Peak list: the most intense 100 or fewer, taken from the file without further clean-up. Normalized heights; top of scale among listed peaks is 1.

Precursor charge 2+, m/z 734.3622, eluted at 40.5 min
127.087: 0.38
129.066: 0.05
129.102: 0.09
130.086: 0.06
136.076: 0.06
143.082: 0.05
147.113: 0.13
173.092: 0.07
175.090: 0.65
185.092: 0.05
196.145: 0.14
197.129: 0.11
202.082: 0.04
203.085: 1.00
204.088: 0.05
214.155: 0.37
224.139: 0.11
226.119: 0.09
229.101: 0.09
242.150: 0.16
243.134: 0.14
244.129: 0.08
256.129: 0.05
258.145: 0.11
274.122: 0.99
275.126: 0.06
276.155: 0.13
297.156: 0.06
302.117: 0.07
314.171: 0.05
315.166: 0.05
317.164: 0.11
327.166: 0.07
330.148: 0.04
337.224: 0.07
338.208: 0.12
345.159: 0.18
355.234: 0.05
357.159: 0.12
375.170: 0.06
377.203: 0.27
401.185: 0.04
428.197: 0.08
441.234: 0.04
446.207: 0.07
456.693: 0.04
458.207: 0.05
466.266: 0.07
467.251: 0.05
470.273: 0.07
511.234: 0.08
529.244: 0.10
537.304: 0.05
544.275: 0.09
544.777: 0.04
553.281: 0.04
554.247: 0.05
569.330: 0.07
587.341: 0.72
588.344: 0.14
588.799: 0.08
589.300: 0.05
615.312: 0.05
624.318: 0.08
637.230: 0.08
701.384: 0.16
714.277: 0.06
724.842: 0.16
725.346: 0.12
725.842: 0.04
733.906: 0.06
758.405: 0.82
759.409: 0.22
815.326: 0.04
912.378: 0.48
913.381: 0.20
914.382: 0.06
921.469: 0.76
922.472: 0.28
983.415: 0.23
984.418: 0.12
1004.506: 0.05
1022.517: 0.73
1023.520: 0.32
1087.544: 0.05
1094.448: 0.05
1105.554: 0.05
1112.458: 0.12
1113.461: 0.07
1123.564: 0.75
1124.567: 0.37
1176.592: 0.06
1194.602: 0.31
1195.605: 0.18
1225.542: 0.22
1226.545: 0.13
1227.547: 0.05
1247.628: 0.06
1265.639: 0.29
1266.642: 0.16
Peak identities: y1+ +K 147.113; y2+ +E 276.155; y3+ +T 377.203; y5+ +PL 587.341; y6+ +N 701.384; y7+ +G 758.405; y8+ +Y 921.469; y9+ +T 1022.517; y10+ +T 1123.564; y11+ +A 1194.602; y12+ +A 1265.639; b2+ +AM 203.085; b3+ +A 274.122; b4+ +A 345.159; b5+ +T 446.207; y1-H2O+ 129.102; y1-NH3+ 130.086; y2-H2O+ 258.145; y5-H2O+ 569.330; y9-H2O+ 1004.506; y10-H2O+ 1105.554; y10-H2O++ 553.281; y11-H2O+ 1176.592; y11-H2O++ 588.799; y12-H2O+ 1247.628; y12-H2O++ 624.318; b5-H2O+ 428.197; b6-H2O+ 529.244; a2+ 175.090; a4+ 317.164; internal AA 143.082; internal AT 173.092; internal AAT-H2O 226.119; internal AAT 244.129; internal MAAT 375.170; internal PLTE 441.234; imm Y 136.076; b2+ 13C 204.088; b3+ 13C 275.126; y5+ 13C 588.344; y11-H2O++ 13C 589.300; y7+ 13C 759.409; y8+ 13C 922.472; y9+ 13C 1023.520; y10+ 13C 1124.567; y11+ 13C 1195.605; y12+ 13C 1266.642
Candidates:
* AMAATTYGNPLTEK [very strong, 99%]
PTMs: none
Elemental formula: C63H102N16O22S
Mass error: +1.6 ppm
Bond coverage: 11 of 13
Protein match: Lactaldehyde dehydrogenase (aldA, A0AA86ALK8)
Position in protein: 318-331
Species: Sulfurospirillum multivorans
Measured neutral mass: 1466.710 Da

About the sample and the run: The study covers Sulfurospirillum multivorans and Sulfurospirillum cavolei NBRC 109482. Recorded for this sample: material: cells; extract: crude extract, short SDS gel cleanup. Digestion: trypsin. Acquired on Orbitrap Fusion with HCD.